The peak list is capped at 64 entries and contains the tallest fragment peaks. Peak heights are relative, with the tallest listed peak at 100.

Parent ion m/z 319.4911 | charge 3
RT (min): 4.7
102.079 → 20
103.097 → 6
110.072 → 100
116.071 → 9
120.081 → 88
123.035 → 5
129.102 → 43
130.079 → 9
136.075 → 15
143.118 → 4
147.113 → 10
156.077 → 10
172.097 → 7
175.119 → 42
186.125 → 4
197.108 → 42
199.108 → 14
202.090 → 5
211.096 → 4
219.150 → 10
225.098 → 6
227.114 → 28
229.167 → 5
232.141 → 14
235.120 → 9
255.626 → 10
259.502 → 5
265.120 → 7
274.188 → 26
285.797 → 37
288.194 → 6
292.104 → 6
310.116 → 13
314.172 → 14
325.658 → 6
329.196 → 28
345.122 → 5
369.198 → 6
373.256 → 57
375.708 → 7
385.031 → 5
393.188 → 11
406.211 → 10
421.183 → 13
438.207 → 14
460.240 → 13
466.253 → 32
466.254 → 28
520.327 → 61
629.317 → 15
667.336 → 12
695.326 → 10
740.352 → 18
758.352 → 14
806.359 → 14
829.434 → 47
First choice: TPEYPHGR
Confidence: 0.99
Not ruled out: none in contention
Modified residues: none
Formula: C42H61N13O13
Measured neutral mass: 955.451 Da
Residues whose order the peaks leave open: T1-P2
Matched peaks:
y1	175.119
y2	232.141
y3	369.198
y4	466.253
y5	629.317
y6	758.352
b2	199.108
y6-H2O	740.352
immonium H	110.072
immonium Y	136.075
Looks chimeric with: KGDHFVVR (3+, m/z 319.85): b2 186.125, y2 274.188, y3 373.256, b4 438.207, y4 520.327, y7 829.434

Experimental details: Enzyme used for proteolysis: trypsin.